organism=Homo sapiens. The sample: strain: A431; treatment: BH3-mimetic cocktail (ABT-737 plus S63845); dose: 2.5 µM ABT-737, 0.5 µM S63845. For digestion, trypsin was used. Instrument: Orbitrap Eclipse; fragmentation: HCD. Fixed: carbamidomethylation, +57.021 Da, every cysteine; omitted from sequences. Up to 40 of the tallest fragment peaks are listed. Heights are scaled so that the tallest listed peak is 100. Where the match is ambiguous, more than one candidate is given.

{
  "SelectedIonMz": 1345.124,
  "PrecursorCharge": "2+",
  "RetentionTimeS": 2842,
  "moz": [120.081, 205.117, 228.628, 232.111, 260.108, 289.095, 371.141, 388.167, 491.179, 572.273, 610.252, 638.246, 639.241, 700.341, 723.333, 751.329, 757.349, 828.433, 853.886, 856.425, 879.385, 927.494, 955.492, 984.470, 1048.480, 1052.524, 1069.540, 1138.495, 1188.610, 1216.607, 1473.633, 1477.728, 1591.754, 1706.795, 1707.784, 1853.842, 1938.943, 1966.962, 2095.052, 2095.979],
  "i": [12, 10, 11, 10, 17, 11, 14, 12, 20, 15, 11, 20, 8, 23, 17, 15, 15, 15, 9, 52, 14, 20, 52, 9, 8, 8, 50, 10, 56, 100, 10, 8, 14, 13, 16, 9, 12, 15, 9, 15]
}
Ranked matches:
1. RDTAQQGVVNFPYDDFIQCVMSV - secure
Modified residues: only the fixed ones
Formula: C117H177N31O38S2
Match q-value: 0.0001
Observed mass: 2688.233 Da
Residues whose order the peaks leave open: R1-Q5, P12-D14, Q18-M21, S22-V23
Fragment matches:
120.081  imm F
205.117  y_2+
232.111  internal-CV-CO
260.108  internal-CV
289.095  internal-QC
388.167  internal-QCV
491.179  internal-PYDD
572.273  b_5+
638.246  internal-PYDDF
700.341  b_6+
751.329  internal-PYDDFI
757.349  b_7+
828.433  a_8+
853.886  b_15++
856.425  b_8+
927.494  a_9+
955.492  b_9+
1052.524  b_10-NH3+
1069.540  b_10+
1188.610  a_11+
1216.607  b_11+
1473.633  y_12+
1591.754  b_14+
1706.795  b_15+
1707.784  b_15+ isotope
1853.842  b_16+
1966.962  b_17+